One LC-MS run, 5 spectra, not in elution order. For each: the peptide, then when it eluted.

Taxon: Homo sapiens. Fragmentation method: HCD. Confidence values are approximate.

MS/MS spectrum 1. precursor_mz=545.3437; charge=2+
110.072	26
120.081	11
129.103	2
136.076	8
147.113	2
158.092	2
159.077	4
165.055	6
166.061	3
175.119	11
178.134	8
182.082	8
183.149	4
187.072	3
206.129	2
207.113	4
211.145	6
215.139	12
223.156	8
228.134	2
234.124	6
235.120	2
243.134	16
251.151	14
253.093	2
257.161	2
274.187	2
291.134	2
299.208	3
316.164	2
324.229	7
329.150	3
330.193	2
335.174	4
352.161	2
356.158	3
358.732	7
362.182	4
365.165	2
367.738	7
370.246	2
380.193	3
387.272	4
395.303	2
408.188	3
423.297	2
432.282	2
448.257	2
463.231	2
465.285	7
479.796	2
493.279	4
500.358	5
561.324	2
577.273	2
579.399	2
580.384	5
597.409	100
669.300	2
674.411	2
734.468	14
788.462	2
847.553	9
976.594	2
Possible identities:
1. IELHPLLVR - 99%
Peaks accounted for:
| m/z | ion |
|---|---|
| 110.07 | Imm-H |
| 158.09 | y1-NH3 |
| 175.12 | y1 |
| 183.15 | internal PL-CO |
| 211.15 | internal PL |
| 215.14 | a2 |
| 223.16 | internal LH-CO |
| 235.12 | internal HP |
| 243.13 | b2 |
| 251.15 | internal LH |
| 257.16 | y2-NH3 |
| 274.19 | y2 |
| 299.21 | y5++ |
| 324.23 | internal PLL |
| 362.18 | internal ELH-H2O |
| 367.74 | y6++ |
| 370.25 | y3-NH3 |
| 380.19 | internal ELH |
| 387.27 | y3 |
| 423.30 | internal PLLV |
| 465.29 | a4 |
| 479.80 | y8-H2O++ |
| 493.28 | b4 |
| 500.36 | y4 |
| 580.38 | y5-NH3 |
| 597.41 | y5 |
| 734.47 | y6 |
| 847.55 | y7 |
| 976.59 | y8 |
Retention time: 38.4 min

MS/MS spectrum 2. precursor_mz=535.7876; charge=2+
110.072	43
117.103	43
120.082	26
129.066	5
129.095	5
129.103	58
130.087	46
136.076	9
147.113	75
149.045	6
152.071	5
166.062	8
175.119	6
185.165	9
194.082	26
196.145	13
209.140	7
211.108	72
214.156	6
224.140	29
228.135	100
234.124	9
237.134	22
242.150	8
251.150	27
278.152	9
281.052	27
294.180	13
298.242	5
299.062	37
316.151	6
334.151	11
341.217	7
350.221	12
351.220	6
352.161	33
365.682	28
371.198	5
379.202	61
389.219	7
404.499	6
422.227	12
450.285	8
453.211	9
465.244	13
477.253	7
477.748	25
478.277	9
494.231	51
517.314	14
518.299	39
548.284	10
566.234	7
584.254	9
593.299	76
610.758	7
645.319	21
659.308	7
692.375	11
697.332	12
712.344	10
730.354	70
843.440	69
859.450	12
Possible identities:
1. VQIHVDTMK - 99%
Peaks accounted for:
| m/z | ion |
|---|---|
| 110.07 | Imm-H |
| 129.10 | y1-H2O |
| 130.09 | y1-NH3 |
| 147.11 | y1 |
| 209.14 | internal HV-CO |
| 211.11 | b2-NH3 |
| 214.16 | internal QI-CO |
| 228.14 | b2 |
| 237.13 | internal HV |
| 242.15 | internal QI |
| 251.15 | internal IH |
| 278.15 | y2 |
| 316.15 | internal VDT |
| 341.22 | b3 |
| 350.22 | internal IHV |
| 352.16 | internal HVD |
| 365.68 | y6++ |
| 379.20 | y3 |
| 422.23 | y7++ |
| 450.29 | a4 |
| 453.21 | internal HVDT |
| 465.24 | internal IHVD |
| 477.25 | y8-H2O++ |
| 478.28 | b4 |
| 494.23 | y4 |
| 593.30 | y5 |
| 692.38 | b6 |
| 712.34 | y6-H2O |
| 730.35 | y6 |
| 843.44 | y7 |
Retention time: 33.1 min

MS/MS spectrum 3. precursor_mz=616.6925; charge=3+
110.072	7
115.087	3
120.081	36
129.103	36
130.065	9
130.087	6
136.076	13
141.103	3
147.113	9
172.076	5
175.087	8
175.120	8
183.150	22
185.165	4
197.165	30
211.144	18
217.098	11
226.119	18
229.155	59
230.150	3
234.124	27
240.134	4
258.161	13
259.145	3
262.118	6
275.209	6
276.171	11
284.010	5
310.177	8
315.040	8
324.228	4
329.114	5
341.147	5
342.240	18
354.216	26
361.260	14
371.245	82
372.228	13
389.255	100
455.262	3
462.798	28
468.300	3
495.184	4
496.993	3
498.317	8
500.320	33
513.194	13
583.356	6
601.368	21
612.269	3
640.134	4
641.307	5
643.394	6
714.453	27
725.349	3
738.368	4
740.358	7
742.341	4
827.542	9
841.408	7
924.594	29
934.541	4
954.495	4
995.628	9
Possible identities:
1. KPQDGDVIAPLITPQKK - 99%
Peaks accounted for:
| m/z | ion |
|---|---|
| 129.10 | y1-H2O |
| 130.09 | y1-NH3 |
| 147.11 | y1 |
| 226.12 | b4-H2O++ |
| 275.21 | y2 |
| 324.23 | internal PLI |
| 341.15 | internal PQD |
| 354.22 | b3 |
| 455.26 | internal TPQK |
| 462.80 | y8++ |
| 498.32 | y9++ |
| 500.32 | y4 |
| 513.19 | internal PQDGD |
| 583.36 | y5-H2O |
| 601.37 | y5 |
| 714.45 | y6 |
| 740.36 | b7 |
| 827.54 | y7 |
| 924.59 | y8 |
| 995.63 | y9 |
Retention time: 38.2 min

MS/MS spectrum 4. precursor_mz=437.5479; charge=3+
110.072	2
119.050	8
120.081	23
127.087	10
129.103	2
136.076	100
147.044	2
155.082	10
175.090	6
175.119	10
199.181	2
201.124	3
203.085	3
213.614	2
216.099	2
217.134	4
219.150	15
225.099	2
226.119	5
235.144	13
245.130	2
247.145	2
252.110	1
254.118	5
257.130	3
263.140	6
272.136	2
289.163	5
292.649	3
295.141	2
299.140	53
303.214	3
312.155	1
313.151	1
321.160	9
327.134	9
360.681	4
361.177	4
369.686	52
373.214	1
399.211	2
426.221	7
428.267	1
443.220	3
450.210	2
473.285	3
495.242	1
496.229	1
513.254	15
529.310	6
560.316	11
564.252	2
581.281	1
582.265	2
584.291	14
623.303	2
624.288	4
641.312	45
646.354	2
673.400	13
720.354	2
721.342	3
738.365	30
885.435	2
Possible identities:
1. YYVFPGASHNR - 99%
Peaks accounted for:
| m/z | ion |
|---|---|
| 110.07 | Imm-H |
| 120.08 | Imm-F |
| 127.09 | internal PG-CO |
| 136.08 | Imm-Y |
| 155.08 | internal PG |
| 175.12 | y1 |
| 213.61 | y3++ |
| 216.10 | internal GAS |
| 217.13 | internal FP-CO |
| 219.15 | internal VF-CO |
| 225.10 | internal SH |
| 226.12 | internal PGA |
| 235.14 | internal YV-CO |
| 245.13 | internal FP |
| 247.15 | internal VF |
| 252.11 | internal HN |
| 257.13 | y4++ |
| 263.14 | internal YV |
| 272.14 | y2-NH3 |
| 289.16 | y2 |
| 292.65 | y5++ |
| 299.14 | a2 |
| 312.16 | y6-H2O++ |
| 313.15 | internal PGAS |
| 321.16 | y6++ |
| 327.13 | b2 |
| 360.68 | y7-H2O++ |
| 361.18 | y7-NH3++ |
| 369.69 | y7++ |
| 426.22 | y3 |
| 443.22 | y8++ |
| 450.21 | internal PGASH |
| 495.24 | y4-H2O |
| 496.23 | y4-NH3 |
| 513.25 | y4 |
| 564.25 | internal PGASHN |
| 584.29 | y5 |
| 623.30 | y6-H2O |
| 624.29 | y6-NH3 |
| 641.31 | y6 |
| 720.35 | y7-H2O |
| 721.34 | y7-NH3 |
| 738.37 | y7 |
| 885.44 | y8 |
Retention time: 31.9 min

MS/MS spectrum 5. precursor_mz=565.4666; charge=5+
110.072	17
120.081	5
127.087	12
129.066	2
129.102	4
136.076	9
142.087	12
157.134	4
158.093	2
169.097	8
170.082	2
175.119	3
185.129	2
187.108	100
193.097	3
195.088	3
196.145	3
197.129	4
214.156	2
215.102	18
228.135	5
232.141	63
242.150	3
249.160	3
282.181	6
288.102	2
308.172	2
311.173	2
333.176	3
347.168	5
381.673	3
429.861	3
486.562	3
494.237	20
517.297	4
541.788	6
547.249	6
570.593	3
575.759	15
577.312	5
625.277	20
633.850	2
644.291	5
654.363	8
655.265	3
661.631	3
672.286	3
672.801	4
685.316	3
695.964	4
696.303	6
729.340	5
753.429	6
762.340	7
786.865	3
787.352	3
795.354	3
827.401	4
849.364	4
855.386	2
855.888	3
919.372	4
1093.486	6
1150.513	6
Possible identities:
1. VLC(+57.02)VQIAGLC(+57.02)HDLGHGPFSHMFDGR - 90%
Peaks accounted for:
| m/z | ion |
|---|---|
| 110.07 | Imm-H |
| 120.08 | Imm-F |
| 129.07 | internal AG |
| 157.13 | internal IA-CO |
| 158.09 | y1-NH3 |
| 175.12 | y1 |
| 185.13 | internal IA |
| 195.09 | internal GH |
| 214.16 | internal QI-CO |
| 228.14 | internal VQ |
| 232.14 | y2 |
| 242.15 | internal QI |
| 308.17 | internal LGH |
| 347.17 | y3 |
| 381.67 | y6++ |
| 429.86 | y11+++ |
| 486.56 | y13+++ |
| 494.24 | y4 |
| 547.25 | y9++ |
| 570.59 | y15+++ |
| 575.76 | y10++ |
| 625.28 | y5 |
| 644.29 | y11++ |
| 661.63 | y17+++ |
| 672.80 | y12++ |
| 729.34 | y13++ |
| 762.34 | y6 |
| 849.36 | y7 |
| 855.39 | y15++ |
| 855.89 | y15++ isotope |
| 1093.49 | y9 |
| 1150.51 | y10 |
Retention time: 55.7 min